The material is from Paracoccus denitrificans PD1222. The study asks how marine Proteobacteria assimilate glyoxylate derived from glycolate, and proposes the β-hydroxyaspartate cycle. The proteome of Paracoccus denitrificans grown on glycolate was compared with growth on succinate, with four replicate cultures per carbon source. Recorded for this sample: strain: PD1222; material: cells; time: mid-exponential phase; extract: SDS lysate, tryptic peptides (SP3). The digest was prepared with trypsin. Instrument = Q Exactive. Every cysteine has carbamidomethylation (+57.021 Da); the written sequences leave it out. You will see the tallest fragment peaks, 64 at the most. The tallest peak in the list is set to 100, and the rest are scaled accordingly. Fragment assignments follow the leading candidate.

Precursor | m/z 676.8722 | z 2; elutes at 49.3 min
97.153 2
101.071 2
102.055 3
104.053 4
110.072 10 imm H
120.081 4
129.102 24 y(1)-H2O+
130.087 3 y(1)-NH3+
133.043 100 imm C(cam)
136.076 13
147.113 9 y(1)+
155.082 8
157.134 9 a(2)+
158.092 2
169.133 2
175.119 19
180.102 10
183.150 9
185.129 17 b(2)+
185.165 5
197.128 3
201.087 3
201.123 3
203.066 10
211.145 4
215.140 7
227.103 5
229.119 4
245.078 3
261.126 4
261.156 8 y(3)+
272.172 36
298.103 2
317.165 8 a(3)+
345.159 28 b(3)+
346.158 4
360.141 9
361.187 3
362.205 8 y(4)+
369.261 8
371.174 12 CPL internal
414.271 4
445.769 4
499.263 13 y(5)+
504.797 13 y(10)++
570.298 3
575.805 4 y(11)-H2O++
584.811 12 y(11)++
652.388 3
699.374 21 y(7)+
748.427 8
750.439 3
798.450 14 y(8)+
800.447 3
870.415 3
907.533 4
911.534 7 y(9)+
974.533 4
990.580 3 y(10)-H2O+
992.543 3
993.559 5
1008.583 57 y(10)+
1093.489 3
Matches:
1. LACPLVSLHTGGK, probability 99%
Modified residues: only the fixed ones
Chemical formula: C59H101N17O17S
Mass error: +1.2 ppm
Explained intensity: 61%
Organism: Paracoccus denitrificans
Residues whose order the peaks leave open: L1-A2, S7-L8